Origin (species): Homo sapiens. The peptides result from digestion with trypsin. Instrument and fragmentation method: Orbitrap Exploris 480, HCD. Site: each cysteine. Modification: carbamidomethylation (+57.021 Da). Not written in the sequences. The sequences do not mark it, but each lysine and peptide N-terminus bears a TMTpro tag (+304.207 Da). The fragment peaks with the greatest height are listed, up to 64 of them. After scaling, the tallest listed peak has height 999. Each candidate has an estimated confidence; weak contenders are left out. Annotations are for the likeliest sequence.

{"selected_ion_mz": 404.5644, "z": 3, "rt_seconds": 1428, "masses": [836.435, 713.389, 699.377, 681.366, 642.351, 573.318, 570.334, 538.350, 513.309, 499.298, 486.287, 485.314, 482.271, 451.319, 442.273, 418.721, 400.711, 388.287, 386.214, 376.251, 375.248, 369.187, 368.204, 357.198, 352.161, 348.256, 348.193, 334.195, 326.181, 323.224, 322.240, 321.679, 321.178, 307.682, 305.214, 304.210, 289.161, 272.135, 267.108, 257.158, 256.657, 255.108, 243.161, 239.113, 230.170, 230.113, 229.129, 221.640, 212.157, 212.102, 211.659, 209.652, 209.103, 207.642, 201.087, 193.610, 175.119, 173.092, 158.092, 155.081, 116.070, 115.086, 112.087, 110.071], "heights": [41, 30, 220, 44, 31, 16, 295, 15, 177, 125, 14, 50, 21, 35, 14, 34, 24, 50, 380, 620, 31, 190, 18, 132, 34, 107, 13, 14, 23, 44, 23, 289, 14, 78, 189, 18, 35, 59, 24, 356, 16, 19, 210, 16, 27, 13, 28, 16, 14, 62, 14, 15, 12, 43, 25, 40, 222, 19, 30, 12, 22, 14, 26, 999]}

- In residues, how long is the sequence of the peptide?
  8 amino acid residues.

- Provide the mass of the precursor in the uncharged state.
  By the relation M = (m/z − 1.00728) × 3, M is 1210.671 Da.

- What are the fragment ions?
  H immonium = 110.071; R-17 immonium = 112.087; y(1)-17 = 158.092; int(EA-28) = 173.092; y(1) = 175.119; y(3)^2+ = 193.610; int(EA) = 201.087; int(PN) = 212.102; int(HE-28) = 239.113; b(2)^2+ = 257.158; int(HE) = 267.108; y(2)-17 = 272.135; y(2) = 289.161; tag ion = 305.214; b(3)^2+ = 321.679; b(4)-18^2+ = 348.193; a(1) = 348.256; b(4)^2+ = 357.198; y(3)-18 = 368.204; y(3)-17 = 369.187; b(1) = 376.251; y(3) = 386.214; y(7)^2+ = 418.721; y(4)-17 = 482.271; a(2) = 485.314; y(4) = 499.298; b(2) = 513.309; y(5) = 570.334; b(3) = 642.351; y(6)-18 = 681.366; y(6) = 699.377; b(4) = 713.389; y(7) = 836.435

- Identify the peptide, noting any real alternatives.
  AHEALPNR, confident, 99%

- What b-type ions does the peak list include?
  b1, b2, b3 and b4.

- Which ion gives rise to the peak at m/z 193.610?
  Peak at m/z 193.610, assigned y(3)^2+: the last 3 residues (PNR), charge 2+.

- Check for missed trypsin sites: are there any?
  No missed cleavages.

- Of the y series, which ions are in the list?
  y1, y2, y3, y4, y5, y6 and y7.